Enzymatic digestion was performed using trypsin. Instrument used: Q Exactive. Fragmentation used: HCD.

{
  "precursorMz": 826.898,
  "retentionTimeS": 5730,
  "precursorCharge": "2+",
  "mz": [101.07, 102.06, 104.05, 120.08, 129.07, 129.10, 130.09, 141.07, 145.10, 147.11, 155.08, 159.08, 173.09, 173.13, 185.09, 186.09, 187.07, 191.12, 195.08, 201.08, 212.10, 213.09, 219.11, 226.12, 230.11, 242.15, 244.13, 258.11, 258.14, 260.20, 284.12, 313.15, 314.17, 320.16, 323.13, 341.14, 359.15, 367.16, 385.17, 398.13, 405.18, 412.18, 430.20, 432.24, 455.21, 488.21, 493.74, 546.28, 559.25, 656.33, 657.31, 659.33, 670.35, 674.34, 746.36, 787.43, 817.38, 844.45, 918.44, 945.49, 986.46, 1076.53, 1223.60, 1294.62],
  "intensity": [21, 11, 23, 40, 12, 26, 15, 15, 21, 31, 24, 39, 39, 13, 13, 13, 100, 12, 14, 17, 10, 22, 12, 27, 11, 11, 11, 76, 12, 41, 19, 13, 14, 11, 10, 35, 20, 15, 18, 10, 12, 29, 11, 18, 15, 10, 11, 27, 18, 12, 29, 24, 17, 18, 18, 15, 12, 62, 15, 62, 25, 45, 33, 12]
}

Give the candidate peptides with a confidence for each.
GEATAFMTGIQNGDLK (confidence 0.99)

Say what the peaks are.
imm. Q = 101.07; imm. E = 102.06; imm. M = 104.05; imm. F = 120.08; y1-H2O = 129.10; y1-NH3 = 130.09; int. AT-CO = 145.10; y1 = 147.11; int. AT-H2O = 155.08; a2 = 159.08; int. AT = 173.09; b2 = 187.07; int. AF-CO = 191.12; int. EA = 201.08; int. AF = 219.11; int. ATA-H2O = 226.12; a3 = 230.11; int. IQ = 242.15; int. ATA = 244.13; b3 = 258.11; y2 = 260.20; int. TAF = 320.16; b4-H2O = 341.14; b4 = 359.15; b5-H2O = 412.18; y4 = 432.24; y5 = 546.28; b6-H2O = 559.25; y6-H2O = 656.33; y6-NH3 = 657.31; y6 = 674.34; y7 = 787.43; y8 = 844.45; y9 = 945.49; y10 = 1076.53; y11 = 1223.60